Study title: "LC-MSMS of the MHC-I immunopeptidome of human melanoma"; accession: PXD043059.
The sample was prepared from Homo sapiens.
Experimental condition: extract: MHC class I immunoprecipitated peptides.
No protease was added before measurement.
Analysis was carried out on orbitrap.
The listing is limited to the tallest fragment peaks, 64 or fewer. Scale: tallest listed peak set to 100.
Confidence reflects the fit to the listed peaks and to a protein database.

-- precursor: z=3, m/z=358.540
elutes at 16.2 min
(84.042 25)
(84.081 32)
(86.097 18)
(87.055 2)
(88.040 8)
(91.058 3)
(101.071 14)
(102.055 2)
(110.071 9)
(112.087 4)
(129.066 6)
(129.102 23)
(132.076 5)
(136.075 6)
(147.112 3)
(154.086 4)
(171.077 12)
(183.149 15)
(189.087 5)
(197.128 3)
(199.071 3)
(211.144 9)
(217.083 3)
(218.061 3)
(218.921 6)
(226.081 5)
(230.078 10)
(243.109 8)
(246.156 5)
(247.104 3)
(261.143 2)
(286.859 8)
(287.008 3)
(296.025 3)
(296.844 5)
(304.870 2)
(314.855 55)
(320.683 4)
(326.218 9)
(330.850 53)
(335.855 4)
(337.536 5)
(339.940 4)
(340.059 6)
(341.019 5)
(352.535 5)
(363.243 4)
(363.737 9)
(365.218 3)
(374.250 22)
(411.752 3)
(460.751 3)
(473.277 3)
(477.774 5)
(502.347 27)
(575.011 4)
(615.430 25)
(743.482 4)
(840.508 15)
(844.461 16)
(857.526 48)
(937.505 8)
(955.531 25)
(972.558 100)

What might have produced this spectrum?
{"TDNQIKARK": "confident, 99%"}

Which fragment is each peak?
y(8) (972.56), y(7) (857.53), Imm-K-17 (84.08), y(4) (502.35), y(5) (615.43), y(8)-17 (955.53), y(1)-18 (129.10), y(3) (374.25), Imm-L/I (86.10), y(7)-17 (840.51), Imm-Q (101.07), internal DN (230.08), y(6)-17(2+) (363.74), Imm-D (88.04), internal NQ (243.11), a(2) (189.09), y(8)-18(2+) (477.77), precursor-18(3+) (352.54), Imm-R-17 (112.09), y(6) (743.48), b(2) (217.08), b(2)-18 (199.07), y(1) (147.11), Imm-N (87.06)

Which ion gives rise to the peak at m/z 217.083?
m/z 217.083 is identified as b(2), representing the first 2 residues (TD), charge 1+.